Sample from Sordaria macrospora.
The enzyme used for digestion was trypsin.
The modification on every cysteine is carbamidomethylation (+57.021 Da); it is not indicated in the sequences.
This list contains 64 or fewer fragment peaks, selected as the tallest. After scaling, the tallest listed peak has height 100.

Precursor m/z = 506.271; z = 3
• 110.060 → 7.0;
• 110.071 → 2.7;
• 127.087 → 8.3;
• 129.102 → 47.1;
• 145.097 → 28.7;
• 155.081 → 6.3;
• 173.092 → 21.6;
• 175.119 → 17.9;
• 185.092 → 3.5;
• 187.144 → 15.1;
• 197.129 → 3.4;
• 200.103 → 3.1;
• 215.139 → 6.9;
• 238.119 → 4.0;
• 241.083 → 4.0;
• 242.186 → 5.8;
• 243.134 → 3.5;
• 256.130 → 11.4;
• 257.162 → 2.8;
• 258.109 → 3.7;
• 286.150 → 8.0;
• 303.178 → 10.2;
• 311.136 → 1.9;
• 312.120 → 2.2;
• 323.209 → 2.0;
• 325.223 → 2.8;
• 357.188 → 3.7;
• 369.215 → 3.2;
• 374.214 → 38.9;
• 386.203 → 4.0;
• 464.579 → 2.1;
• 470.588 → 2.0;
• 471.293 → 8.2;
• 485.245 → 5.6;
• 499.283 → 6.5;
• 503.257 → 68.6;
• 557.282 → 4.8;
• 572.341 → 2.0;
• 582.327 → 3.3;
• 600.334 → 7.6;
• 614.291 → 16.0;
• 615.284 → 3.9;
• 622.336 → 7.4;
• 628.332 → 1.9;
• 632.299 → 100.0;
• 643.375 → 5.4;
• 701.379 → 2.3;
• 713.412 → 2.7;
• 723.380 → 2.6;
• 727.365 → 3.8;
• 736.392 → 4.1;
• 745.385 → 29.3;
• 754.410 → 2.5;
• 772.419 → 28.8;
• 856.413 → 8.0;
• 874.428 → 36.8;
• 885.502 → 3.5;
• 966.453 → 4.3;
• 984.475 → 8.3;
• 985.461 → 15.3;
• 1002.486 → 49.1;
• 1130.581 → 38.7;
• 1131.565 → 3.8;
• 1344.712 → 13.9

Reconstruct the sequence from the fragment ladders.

Taking the precursor at m/z 506.271 with its charge of 3+, we get a neutral mass of 1515.791 Da.

y ladder, read from the C-terminal end, beginning with water plus a proton (19.018):
y1 175.119: +156.101 = R
y2 303.178: +128.059 = Q
y3 374.214: +71.036 = A
y4 503.257: +129.043 = E
y5 632.299: +129.042 = E
y6 745.385: +113.086 = L/I
y7 874.428: +129.043 = E
y8 1002.486: +128.058 = Q
y9 1130.581: +128.095 = K
y11 1344.712: +214.131 = a gap that could be L/I + T
What remains between the final y ion and the whole peptide (MH+)? 172.09 = a gap that could be A + T

b series, read from the N-terminus, beginning at a proton (1.007):
b2 173.092: +172.085 = a gap that could be A + T
b? 643.375: +470.283 = a gap, not read here
b? 772.419: +129.044 = E
b? 885.502: +113.083 = L/I

From these steps alone: [172.085 Da][214.131 Da]KQELEEAQR. I and L are not distinguished.

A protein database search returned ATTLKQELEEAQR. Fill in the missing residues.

The gap of 172.085 is AT, calculated 172.085.
The gap of 214.131 is TL, calculated 214.132.
Peptide mass: 1515.789 Da (calculated).

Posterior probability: 99%
Peak assignments:
- a2, 145.097
- b2-H2O, 155.081
- b2, 173.092
- y1, 175.119
- int TL-CO, 187.144
- int TL-H2O, 197.129
- int AQ, 200.103
- int TL, 215.139
- int LK, 242.186
- int EL, 243.134
- b3-H2O, 256.130
- int KQ, 257.162
- int QE, 258.109
- y2-NH3, 286.150
- y2, 303.178
- y3-NH3, 357.188
- b4-H2O, 369.215
- y3, 374.214
- int KQE, 386.203
- int TLKQ, 471.293
- y4-H2O, 485.245
- y4, 503.257
- y9-NH3(2+), 557.282
- y5-H2O, 614.291
- y10(2+), 622.336
- y5, 632.299
- b6, 643.375
- y12(2+), 723.380
- y6, 745.385
- b7-H2O, 754.410
- b7, 772.419
- y7-H2O, 856.413
- y7, 874.428
- b8, 885.502
- y8-H2O, 984.475
- y8-NH3, 985.461
- y8, 1002.486
- y9, 1130.581
- y11, 1344.712